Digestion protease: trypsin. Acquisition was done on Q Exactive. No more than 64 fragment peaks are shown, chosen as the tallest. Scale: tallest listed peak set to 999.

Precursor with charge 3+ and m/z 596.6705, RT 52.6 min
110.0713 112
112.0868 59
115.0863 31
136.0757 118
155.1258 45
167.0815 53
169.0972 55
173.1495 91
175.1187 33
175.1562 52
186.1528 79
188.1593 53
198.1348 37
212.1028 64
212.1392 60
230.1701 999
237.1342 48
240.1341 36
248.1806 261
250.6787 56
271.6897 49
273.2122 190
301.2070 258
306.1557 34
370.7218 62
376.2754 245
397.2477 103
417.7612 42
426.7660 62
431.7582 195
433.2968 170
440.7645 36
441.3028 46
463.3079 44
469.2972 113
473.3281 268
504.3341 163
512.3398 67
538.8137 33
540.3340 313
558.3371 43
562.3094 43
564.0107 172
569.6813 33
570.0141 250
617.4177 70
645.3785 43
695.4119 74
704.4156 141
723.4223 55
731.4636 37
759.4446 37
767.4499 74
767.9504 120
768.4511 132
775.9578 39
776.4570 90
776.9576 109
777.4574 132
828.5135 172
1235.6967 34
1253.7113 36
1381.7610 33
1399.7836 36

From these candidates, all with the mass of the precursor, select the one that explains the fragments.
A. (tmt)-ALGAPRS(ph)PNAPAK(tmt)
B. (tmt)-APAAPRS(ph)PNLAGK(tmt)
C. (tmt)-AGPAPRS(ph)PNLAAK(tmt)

B fits best. Matches among the b and y ions: 2 for A, 10 for B and 2 for C.

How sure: almost certain
Fragment annotation: y1 (376.28), y2 (433.30), y3 (504.33), y4 (617.42), y5 (731.46), y6 (828.51), b1 (301.21), b3 (469.30), b4 (540.33), b6++ (397.25), y12-H3PO4++ (695.41), b6-NH3 (776.46), b7-H3PO4++ (431.76), a1 (273.21), a3 (441.30), a4 (512.34), p-H3PO4+++ (564.01), internal-PAA (240.13), immonium R-NH3 (112.09), whole tag (230.17)